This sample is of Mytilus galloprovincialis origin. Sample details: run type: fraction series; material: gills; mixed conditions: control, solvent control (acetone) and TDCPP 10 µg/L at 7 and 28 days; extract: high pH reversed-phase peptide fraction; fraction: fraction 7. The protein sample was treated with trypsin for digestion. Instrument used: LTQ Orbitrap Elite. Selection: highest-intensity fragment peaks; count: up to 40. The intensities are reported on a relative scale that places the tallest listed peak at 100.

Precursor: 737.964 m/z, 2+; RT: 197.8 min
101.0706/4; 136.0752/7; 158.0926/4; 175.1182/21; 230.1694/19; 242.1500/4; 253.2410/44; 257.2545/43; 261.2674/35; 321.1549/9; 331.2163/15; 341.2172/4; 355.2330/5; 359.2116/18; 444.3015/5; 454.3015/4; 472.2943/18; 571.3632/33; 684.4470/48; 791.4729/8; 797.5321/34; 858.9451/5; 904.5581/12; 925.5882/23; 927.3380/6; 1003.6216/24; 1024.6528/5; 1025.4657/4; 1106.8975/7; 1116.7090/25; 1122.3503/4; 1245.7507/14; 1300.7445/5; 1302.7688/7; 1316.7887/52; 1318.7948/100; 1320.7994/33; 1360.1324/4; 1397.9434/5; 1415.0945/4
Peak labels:
y1 175.1182
y6 791.4729
y7 904.5581
y8 1003.6216
y9 1116.7090
b1 359.2116
b2 472.2943
b3 571.3632
b4 684.4470
b5 797.5321
b6 925.5882
b7 1024.6528
y1-NH3 158.0926
y2-NH3 321.1549
a1 331.2163
a2 444.3015
internal LQ 242.1500
internal LQV 341.2172
internal LLQ 355.2330
internal VLLQ 454.3015
Q immonium 101.0706
Y immonium 136.0752
whole tag 230.1694
Match: (tmt)-ELVLLQVLYR
Assignment confidence: 99%
Molecular formula: C67[13C]4H120N15[15N]O17
Theoretical neutral mass: 1473.9122 Da
Bonds covered: 8 of 9
Source protein: acid phosphatase (MGAL_10B082064, A0A8B6FCM2)
Species: Mytilus galloprovincialis
Precursor neutral mass: 1473.913 Da
Termini: one end was not made by the enzyme